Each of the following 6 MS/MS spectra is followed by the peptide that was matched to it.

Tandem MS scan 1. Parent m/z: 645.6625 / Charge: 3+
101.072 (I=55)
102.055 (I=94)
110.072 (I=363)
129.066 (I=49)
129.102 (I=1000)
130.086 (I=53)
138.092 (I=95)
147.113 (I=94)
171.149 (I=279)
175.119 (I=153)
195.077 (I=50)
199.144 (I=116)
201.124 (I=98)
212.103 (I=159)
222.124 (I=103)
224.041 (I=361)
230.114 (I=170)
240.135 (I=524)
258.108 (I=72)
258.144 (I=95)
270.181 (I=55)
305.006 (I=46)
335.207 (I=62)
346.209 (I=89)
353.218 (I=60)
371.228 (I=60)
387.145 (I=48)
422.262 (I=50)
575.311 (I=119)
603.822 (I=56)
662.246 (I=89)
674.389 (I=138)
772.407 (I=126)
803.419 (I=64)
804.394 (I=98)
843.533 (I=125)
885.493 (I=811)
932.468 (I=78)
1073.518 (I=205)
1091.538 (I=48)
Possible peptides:
  EKIEDNPSHPNWIVTR - probable
Order not shown by the fragments: E1-K2, E4-N6, P7-H9, P10-N11, W12-T15
Assigned peaks: 885.493 (y7); 240.135 (b2-H2O); 110.072 (immonium H); 175.119 (y1); 674.389 (y5); 258.144 (b2); 102.055 (a1); 353.218 (b3-H2O); 371.228 (b3); 603.822 (y10^2)

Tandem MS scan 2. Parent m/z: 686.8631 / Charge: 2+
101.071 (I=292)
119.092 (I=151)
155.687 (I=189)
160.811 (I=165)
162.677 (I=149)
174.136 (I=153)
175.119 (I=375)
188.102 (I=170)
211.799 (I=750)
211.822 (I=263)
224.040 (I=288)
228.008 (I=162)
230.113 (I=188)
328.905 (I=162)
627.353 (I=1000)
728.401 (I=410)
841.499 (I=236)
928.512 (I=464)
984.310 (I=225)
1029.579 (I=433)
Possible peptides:
  NTQTSLTPQQVR - confident
Order not shown by the fragments: N1-Q3, P8-V11
Assigned peaks: 627.353 (y5); 928.512 (y8); 1029.579 (y9); 728.401 (y6); 175.119 (y1); 101.071 (immonium Q); 841.499 (y7); 230.113 (int TQ); 188.102 (a2)

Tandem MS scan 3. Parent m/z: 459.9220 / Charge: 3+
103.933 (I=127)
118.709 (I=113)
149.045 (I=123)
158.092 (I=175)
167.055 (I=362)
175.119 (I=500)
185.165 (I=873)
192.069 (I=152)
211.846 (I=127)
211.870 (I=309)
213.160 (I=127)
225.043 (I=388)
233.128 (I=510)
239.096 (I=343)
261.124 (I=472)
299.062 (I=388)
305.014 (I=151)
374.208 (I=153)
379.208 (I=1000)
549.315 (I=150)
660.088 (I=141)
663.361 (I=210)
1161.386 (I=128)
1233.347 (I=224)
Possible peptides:
  VLPYLENGIGFR - probable
Order not shown by the fragments: V1-L2, P3-E6, G8-I9, G10-F11
Assigned peaks: 379.208 (y3); 185.165 (a2); 233.128 (int PY-CO); 175.119 (y1); 261.124 (int PY); 663.361 (y6); 158.092 (y1-NH3); 374.208 (int LPY); 549.315 (y5); 213.160 (b2)

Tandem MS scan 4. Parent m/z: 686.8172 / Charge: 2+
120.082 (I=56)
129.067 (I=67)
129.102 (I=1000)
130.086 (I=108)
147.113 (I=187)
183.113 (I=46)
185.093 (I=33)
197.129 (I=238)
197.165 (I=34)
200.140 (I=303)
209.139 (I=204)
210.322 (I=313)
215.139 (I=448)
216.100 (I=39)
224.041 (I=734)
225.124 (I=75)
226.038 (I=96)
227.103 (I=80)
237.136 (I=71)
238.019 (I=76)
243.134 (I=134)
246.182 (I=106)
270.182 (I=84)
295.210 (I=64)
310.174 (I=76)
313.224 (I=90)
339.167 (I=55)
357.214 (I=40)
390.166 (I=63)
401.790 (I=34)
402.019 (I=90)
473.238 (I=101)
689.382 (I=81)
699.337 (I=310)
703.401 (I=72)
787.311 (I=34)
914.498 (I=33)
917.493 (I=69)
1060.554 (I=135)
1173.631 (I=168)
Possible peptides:
  EINTTDPEYYK - confident
Order not shown by the fragments: E1-I2, N3-D6, P7-E8
Assigned peaks: 129.102 (y1-H2O); 215.139 (a2); 699.337 (y5); 147.113 (y1); 243.134 (b2); 130.086 (y1-NH3); 473.238 (y3); 310.174 (y2); 225.124 (b2-H2O); 390.166 (int PEY); 339.167 (b3-H2O)

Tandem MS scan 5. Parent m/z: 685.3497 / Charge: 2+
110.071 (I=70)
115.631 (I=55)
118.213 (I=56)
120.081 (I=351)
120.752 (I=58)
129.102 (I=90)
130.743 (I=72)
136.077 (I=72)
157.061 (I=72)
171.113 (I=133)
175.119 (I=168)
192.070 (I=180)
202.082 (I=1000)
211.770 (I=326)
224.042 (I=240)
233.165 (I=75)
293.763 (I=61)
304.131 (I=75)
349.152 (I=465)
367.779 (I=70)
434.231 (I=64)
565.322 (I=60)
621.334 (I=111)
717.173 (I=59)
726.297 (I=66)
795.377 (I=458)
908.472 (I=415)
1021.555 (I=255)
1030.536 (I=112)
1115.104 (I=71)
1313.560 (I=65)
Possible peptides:
  SNFLLC[+71.0371]VEFAR - probable
Assigned peaks: 202.082 (b2); 349.152 (b3); 795.377 (y6); 908.472 (y7); 120.081 (immonium F); 1021.555 (y8); 175.119 (y1); 621.334 (y5)

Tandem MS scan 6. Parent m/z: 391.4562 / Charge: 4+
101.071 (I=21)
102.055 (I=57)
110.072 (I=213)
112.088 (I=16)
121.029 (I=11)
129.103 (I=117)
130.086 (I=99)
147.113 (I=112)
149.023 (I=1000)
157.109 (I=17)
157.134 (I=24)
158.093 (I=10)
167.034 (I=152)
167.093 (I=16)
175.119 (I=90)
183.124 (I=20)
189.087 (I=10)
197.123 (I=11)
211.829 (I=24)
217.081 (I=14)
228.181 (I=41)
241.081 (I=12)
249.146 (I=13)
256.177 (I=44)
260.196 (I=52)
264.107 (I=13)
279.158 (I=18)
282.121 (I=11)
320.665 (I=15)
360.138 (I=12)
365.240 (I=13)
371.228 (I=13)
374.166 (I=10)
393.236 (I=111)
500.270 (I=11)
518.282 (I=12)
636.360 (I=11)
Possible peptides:
  RVHVSGHGSQEELK - probable
Order not shown by the fragments: R1-V2, V4-G6, H7-Q10
Assigned peaks: 110.072 (immonium H); 129.103 (y1-H2O); 147.113 (y1); 393.236 (b3); 130.086 (y1-NH3); 102.055 (immonium E); 260.196 (y2); 256.177 (b2); 228.181 (a2); 101.071 (immonium Q); 112.088 (immonium R-NH3); 264.107 (int SGH-H2O); 365.240 (a3); 371.228 (y3-H2O); 518.282 (y4); 282.121 (int SGH); 197.123 (b3^2); 636.360 (b6); 500.270 (y4-H2O)

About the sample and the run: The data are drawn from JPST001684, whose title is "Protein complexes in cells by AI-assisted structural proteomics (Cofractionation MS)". Sample species: Bacillus subtilis subsp. subtilis str. 168. Peptides were produced with trypsin as the protease. The mass spectrometer was Q Exactive.